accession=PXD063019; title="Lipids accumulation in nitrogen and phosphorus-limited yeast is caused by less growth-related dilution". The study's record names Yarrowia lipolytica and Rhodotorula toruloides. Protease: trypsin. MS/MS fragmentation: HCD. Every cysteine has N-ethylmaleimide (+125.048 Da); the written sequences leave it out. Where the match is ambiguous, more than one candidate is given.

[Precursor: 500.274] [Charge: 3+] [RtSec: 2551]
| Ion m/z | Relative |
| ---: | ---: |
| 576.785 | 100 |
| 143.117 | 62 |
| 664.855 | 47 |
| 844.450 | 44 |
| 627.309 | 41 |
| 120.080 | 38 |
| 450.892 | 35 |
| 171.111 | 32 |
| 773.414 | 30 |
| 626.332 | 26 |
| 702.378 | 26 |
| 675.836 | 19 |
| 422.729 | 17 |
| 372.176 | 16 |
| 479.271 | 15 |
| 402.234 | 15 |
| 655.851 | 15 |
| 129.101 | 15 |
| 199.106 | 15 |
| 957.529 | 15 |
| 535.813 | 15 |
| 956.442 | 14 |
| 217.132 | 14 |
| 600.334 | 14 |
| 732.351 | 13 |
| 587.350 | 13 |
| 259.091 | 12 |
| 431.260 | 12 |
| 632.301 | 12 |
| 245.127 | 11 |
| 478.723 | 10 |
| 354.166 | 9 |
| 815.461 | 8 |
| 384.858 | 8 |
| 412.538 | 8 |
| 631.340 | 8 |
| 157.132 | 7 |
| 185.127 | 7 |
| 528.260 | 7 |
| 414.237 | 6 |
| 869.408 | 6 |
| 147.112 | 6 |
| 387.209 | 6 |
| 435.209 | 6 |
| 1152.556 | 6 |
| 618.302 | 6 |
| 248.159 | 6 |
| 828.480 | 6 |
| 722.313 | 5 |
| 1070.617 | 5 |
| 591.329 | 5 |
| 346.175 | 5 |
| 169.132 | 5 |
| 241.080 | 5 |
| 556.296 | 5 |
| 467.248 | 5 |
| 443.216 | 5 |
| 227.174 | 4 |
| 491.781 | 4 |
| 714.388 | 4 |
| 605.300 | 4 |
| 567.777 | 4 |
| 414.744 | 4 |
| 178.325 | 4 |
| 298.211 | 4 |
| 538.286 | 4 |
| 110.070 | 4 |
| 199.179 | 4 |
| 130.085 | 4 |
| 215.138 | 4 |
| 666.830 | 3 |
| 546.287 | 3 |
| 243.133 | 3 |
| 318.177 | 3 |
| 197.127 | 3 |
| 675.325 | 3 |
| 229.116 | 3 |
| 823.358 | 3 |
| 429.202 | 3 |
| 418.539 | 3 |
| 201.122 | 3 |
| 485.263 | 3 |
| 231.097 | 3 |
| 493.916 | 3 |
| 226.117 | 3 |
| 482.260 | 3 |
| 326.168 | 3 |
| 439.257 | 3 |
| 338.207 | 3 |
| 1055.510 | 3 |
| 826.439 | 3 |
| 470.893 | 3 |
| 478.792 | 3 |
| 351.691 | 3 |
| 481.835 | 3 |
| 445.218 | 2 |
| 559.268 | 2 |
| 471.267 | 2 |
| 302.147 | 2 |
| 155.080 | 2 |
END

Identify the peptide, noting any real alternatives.
AVEELLAADGKPTGK
Confidence in the match: almost certain
Competing matches: -

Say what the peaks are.
147.112 y1; 402.234 y4; 587.350 y6; 702.378 y7; 351.691 y7^2; 773.414 y8; 387.209 y8^2; 844.450 y9; 422.729 y9^2; 957.529 y10; 479.271 y10^2; 1070.617 y11; 535.813 y11^2; 600.334 y12^2; 664.855 y13^2; 714.388 y14^2; 171.111 b2; 429.202 b4; 129.101 y1-H2O; 130.085 y1-NH3; 826.439 y9-H2O; 591.329 y12-H2O^2; 655.851 y13-H2O^2; 143.117 a2; 298.211 internal LLA; 354.166 internal EEL-H2O; 372.176 internal EEL; 485.263 internal EELL

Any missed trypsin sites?
None present.

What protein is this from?
Imidazole glycerol phosphate synthase hisHF (FGENESH: predicted gene_1.639, A0A0K3C7J2, Rhodotorula toruloides), residues 423 to 437.